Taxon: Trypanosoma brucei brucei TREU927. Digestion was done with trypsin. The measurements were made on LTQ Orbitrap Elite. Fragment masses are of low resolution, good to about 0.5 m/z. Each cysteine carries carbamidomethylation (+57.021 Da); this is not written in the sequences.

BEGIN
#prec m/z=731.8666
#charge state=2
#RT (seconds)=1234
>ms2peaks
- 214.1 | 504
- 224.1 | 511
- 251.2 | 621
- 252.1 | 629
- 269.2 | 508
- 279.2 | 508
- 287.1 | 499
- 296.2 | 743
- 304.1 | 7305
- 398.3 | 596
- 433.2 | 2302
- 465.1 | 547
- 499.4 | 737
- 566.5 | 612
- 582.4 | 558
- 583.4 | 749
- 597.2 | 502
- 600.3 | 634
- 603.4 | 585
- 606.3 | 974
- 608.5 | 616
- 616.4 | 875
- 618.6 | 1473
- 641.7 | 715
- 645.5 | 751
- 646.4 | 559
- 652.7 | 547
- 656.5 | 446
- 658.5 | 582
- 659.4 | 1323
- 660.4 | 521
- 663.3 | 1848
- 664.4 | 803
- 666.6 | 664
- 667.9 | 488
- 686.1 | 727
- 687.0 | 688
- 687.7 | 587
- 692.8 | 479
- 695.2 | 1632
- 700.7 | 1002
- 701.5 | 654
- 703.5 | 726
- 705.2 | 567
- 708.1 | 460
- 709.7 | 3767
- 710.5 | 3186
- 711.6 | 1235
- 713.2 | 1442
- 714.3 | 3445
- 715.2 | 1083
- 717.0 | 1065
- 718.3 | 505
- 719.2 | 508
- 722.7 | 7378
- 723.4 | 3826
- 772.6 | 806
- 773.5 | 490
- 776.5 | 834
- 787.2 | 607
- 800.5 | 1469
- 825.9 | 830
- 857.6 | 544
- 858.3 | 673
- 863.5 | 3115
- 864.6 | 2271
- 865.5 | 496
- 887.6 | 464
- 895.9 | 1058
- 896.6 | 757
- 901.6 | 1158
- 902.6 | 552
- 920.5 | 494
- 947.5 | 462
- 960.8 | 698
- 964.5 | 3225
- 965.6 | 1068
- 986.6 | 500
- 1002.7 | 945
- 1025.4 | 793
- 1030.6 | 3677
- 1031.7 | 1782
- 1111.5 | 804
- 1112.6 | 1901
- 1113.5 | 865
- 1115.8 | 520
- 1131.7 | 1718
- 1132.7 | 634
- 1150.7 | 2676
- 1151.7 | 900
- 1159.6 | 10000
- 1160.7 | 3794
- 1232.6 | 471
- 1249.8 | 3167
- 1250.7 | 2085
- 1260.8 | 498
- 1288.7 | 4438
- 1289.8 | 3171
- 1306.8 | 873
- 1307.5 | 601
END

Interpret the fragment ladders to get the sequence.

With m/z 731.8666 and charge 2+, the precursor has a neutral mass of 1461.719 Da.

y ions in order from the C-terminus, measured from water plus a proton (19.018):
y2 304.1: +285.1 = possibly E + R, or V + W
y3 433.2: +129.1 = E
y5 663.3: +230.1 = possibly D + D, or E + T, or M + V
y6 776.5: +113.2 = L/I
y7 863.5: +87.0 = S
y8 964.5: +101.0 = T
y9 1150.7: +186.2 = W
y10 1249.8: +99.1 = V
From the last y ion to the whole peptide (MH+): 212.9 = possibly G + R, or N + V

With a proton (1.007) as the starting point, the b ladder from the N-terminus reads:
b2 214.1: +213.1 = possibly G + R, or N + V
b4 499.4: +285.3 = possibly E + R, or V + W
b5 600.3: +100.9 = T
b7 800.5: +200.2 = possibly A + E, or L/I + S, or T + V
b8 901.6: +101.1 = T
b9 1030.6: +129.0 = E
b10 1159.6: +129.0 = E
b11 1288.7: +129.1 = E
(MH+ - H2O) less the final b ion: 156.0 = R

That gives [213.1 Da]VWTSLTEEER; these steps do not settle the rest. L = Leu or Ile.

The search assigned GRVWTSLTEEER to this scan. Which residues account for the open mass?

The gap of 213.1 is GR, calculated 213.123.
Peptide mass: 1461.721 Da (calculated).

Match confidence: secure, 99%
Peak labels:
y2	304.1
y3	433.2
y5	663.3
y6	776.5
y7	863.5
y8	964.5
y9	1150.7
y10	1249.8
y11++	703.5
b2	214.1
b4	499.4
b5	600.3
b7	800.5
b8	901.6
b9	1030.6
b10	1159.6
b11	1288.7
y2-NH3	287.1
y8-NH3	947.5
y10-NH3	1232.6
y10-H2O++	616.4
b3-NH3	296.2
b5-H2O	582.4
b5-NH3	583.4
a6	659.4
p-H2O++	722.7
y5 iso1	664.4
b8 iso1	902.6
y8 iso1	965.6
b9 iso1	1031.7
y9 iso1	1151.7
b10 iso1	1160.7
y10 iso1	1250.7
b11 iso1	1289.8